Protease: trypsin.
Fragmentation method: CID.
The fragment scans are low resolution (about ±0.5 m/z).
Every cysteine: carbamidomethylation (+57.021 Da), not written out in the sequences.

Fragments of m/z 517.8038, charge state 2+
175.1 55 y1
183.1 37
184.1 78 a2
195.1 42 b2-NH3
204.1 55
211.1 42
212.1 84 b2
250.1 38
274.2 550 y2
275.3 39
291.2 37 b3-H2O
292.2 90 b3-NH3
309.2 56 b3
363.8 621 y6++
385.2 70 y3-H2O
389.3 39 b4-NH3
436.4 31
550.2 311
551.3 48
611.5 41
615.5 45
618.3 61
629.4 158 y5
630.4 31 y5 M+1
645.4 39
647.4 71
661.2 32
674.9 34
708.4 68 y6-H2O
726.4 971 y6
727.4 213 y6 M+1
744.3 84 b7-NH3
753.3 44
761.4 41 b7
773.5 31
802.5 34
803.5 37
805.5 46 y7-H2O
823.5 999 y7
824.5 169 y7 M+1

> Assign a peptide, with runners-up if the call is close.
NPPPLLEVR, probability 0.99

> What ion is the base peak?
What appears at m/z 823.5 is y7, namely the last 7 residues (PPLLEVR), charge 1+.